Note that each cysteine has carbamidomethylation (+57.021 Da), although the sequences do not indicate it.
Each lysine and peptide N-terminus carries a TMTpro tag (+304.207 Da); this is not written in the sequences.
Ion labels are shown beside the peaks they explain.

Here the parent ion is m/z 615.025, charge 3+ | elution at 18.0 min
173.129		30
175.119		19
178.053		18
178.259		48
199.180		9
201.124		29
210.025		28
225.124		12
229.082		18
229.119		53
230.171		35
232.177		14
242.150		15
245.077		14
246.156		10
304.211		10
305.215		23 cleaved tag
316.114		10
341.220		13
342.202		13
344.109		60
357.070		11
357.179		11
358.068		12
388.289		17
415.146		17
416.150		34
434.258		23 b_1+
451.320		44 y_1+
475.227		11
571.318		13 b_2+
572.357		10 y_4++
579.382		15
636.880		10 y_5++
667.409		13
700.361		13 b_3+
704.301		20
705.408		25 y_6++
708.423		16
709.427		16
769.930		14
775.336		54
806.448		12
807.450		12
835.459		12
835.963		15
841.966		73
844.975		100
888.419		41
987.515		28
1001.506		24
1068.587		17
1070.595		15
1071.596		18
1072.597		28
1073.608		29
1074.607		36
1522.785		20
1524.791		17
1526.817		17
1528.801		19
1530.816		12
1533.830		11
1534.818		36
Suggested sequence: EHEEMKK - good
Modifications: only the fixed ones; Calculated mass: 1842.0491 Da; Intensity explained: 11%; Bond coverage: 4 of 6; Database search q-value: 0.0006; Organism: Mus musculus

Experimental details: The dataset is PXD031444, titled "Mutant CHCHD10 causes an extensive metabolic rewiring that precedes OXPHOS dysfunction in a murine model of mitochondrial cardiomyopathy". Taxonomy: Mus musculus. Recorded for this sample: material: heart. Enzyme: trypsin. Recorded with HCD fragmentation (instrument: Orbitrap Fusion Lumos).